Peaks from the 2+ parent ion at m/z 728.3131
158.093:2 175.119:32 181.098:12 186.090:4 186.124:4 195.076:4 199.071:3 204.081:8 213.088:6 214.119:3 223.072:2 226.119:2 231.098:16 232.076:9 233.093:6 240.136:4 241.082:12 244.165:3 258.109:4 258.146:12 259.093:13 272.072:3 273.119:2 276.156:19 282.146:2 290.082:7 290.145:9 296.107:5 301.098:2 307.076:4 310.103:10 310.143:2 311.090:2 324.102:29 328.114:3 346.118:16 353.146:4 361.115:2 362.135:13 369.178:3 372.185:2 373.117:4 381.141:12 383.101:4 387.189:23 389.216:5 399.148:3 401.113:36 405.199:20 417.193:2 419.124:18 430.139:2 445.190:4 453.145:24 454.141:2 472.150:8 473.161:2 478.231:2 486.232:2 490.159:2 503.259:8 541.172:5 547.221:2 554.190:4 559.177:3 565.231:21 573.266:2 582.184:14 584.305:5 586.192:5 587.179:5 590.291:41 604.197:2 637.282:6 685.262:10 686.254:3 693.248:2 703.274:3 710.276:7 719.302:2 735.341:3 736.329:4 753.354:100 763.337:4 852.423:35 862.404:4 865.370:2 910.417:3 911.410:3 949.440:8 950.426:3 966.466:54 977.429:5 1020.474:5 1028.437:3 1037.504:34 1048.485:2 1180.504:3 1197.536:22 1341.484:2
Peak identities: 175.119 [y1 +R]; 290.145 [y2 +D]; 389.216 [y3 +V]; 503.259 [y4 +N]; 590.291 [y5 +S]; 753.354 [y6 +Y]; 852.423 [y7 +V]; 966.466 [y8 +N]; 1037.504 [y9 +A]; 1197.536 [y10 +C[+57.0215]]; 259.093 [b2 +EE]; 419.124 [b3 +C[+57.0215]]; 490.159 [b4 +A]; 703.274 [b6 +NV]; 158.093 [y1-NH3]; 273.119 [y2-NH3]; 372.185 [y3-NH3]; 486.232 [y4-NH3]; 573.266 [y5-NH3]; 735.341 [y6-H2O]; 736.329 [y6-NH3]; 949.440 [y8-NH3]; 1020.474 [y9-NH3]; 1180.504 [y10-NH3]; 241.082 [b2-H2O]; 401.113 [b3-H2O]; 472.150 [b4-H2O]; 586.192 [b5-H2O]; 587.179 [b5-NH3]; 685.262 [b6-H2O]; 231.098 [a2]; 719.302 [p-H2O 2+]; 186.124 [NV-CO internal]; 204.081 [C[+57.0215]A-CO internal]; 214.119 [NV internal]; 232.076 [C[+57.0215]A internal]; 272.072 [EC[+57.0215]-H2O internal]; 290.082 [EC[+57.0215] internal]; 346.118 [C[+57.0215]AN internal]; 445.190 [C[+57.0215]ANV internal]
Best candidate: EEC[+57.0215]ANVYSNVDR
Estimated confidence: very strong, 99%
Modified residues: carbamidomethylation on C3
Calculated mass: 1454.6096 Da
Backbone bonds with an ion: 10 of 11
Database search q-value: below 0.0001
Order not shown by the fragments: none

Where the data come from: The sample is from Bombyx mori. Protein digestion was performed with trypsin. Fragmentation: HCD; instrument: Orbitrap Exploris 480.